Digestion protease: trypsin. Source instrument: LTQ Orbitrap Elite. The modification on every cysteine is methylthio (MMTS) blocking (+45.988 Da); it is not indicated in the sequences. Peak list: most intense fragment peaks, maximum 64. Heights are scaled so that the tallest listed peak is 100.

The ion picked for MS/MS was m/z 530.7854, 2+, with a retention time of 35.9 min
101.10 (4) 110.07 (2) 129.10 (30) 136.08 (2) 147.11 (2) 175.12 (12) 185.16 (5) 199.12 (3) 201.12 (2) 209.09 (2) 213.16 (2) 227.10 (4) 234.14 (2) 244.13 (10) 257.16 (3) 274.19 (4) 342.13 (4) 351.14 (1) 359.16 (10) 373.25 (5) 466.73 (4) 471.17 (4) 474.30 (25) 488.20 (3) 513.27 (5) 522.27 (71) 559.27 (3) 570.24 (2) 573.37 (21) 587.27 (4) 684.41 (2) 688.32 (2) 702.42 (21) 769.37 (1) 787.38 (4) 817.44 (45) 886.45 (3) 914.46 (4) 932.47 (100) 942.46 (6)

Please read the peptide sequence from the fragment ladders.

The neutral mass of the precursor (m/z 530.7854, 2+) is 1059.556 Da.

From the C-terminus, the y series, with water plus one proton (19.018) as its origin:
y1 175.12: +156.10 = R
y2 274.19: +99.07 = V
y4 474.30: +200.11 = a gap (could be L/I + S, or T + V, in either order)
y5 573.37: +99.07 = V
y6 702.42: +129.05 = E
y7 817.44: +115.02 = D
y8 932.47: +115.03 = D
Last y ion to whole peptide (MH+): 128.09 = K

Reading the b ions from the N-terminus, with a proton (1.007) as the start:
b2 244.13: +243.12 = a gap (could be D + K, or R + S, in either order)
b3 359.16: +115.03 = D
b4 488.20: +129.04 = E
b5 587.27: +99.07 = V
b6 688.32: +101.05 = T
b7 787.38: +99.06 = V
b8 886.45: +99.07 = V
Remaining mass between the last b ion and MH+ - H2O: 156.10 = R

The matched peptide reads KDDEVTVVR and has a calculated mass of 1059.556 Da.

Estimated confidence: near certain
Assignments:
y8: 932.47
precursor-NH3^2+: 522.27
y7: 817.44
y4: 474.30
y5: 573.37
y6: 702.42
y1: 175.12
b2: 244.13
b3: 359.16
b2-NH3: 227.10
b5: 587.27
y8-H2O: 914.46
b7: 787.38
b4-NH3: 471.17
b3-NH3: 342.13
y2: 274.19
b4: 488.20
a5: 559.27
b8: 886.45
y2-NH3: 257.16
internal-VT: 201.12
b6: 688.32
y6-H2O: 684.41
b5-NH3: 570.24
b7-H2O: 769.37